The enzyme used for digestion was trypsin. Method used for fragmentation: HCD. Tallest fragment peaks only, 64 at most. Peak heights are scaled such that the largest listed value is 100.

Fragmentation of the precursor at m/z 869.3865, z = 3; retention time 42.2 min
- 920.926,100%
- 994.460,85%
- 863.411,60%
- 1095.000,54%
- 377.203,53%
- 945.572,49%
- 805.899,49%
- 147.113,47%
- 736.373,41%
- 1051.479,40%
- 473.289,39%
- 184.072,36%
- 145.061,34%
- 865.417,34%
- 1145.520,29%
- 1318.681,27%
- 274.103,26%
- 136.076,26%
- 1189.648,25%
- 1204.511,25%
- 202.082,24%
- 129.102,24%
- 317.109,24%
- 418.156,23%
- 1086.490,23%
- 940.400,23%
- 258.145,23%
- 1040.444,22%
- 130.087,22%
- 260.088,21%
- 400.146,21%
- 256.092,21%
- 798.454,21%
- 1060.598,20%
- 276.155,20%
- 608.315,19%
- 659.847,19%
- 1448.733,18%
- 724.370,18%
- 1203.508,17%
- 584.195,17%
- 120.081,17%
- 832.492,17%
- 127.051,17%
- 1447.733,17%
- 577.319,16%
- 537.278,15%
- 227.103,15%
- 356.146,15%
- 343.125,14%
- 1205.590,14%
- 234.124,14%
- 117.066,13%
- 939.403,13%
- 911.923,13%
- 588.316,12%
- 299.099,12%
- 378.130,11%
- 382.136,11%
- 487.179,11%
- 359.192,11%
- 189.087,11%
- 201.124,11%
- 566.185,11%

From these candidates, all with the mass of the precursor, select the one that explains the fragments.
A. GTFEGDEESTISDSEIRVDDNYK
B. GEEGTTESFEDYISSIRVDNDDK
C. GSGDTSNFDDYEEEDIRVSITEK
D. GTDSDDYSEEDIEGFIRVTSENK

C

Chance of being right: 0.99
Explained peaks: a2 117.066; imm. F 120.081; b2-H2O 127.051; y1-H2O 129.102; y1-NH3 130.087; imm. Y 136.076; b2 145.061; y1 147.113; b3-H2O 184.072; TS internal 189.087; SI internal 201.124; b3 202.082; GDT-H2O internal 256.092; y2-H2O 258.145; SGD internal 260.088; GDT internal 274.103; y2 276.155; b4-H2O 299.099; b4 317.109; y3-H2O 359.192; y3 377.203; FDD internal 378.130; b5-H2O 400.146; b5 418.156; y8^2 473.289; b6-H2O 487.179; y5 577.319; y11^2 659.847; y12^2 724.370; y13^2 805.899; y7 832.492; y14^2 863.411; y15-H2O^2 911.923; y15^2 920.926; y8 945.572; y16^2 994.460; y17^2 1051.479; y9 1060.598; y18-NH3^2 1086.490; y18^2 1095.000; y19^2 1145.520; y10 1189.648; y11 1318.681; y12 1447.733; y12 isotope 1448.733